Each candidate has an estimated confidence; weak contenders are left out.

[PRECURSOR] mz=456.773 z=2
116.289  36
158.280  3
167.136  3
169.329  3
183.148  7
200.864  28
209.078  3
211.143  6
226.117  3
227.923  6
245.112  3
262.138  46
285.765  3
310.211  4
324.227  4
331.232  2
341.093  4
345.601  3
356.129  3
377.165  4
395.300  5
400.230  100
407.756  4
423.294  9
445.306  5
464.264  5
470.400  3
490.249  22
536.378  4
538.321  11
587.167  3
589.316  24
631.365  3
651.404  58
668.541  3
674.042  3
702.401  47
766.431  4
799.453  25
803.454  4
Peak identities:
y(6): 702.401
y(7) +P: 799.453
y(7)(2+): 400.230
b(2) +LP: 211.143
b(3) +V: 310.211
b(5) +VQ(+0.98): 538.321
b(7) +VE: 766.431
a(2): 183.148
First choice: LPVVQ(+0.98)VEK, fairly confident
Modifications: deamidation on Q5
Formula: C42H73N9O13
Monoisotopic mass: 911.5328 Da
Matched intensity: 40%
Bonds covered: 5 of 7
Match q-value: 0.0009
Source protein: PCI domain-containing protein (101735320, A0A8R2G7Z2)
Species: Bombyx mori
Observed mass: 911.531 Da
Residues the ladder does not order: V4-Q5, V6-E7

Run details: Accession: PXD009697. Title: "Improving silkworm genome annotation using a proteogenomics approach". This sample is of Bombyx mori origin. Digest: trypsin. The data come from LTQ Orbitrap.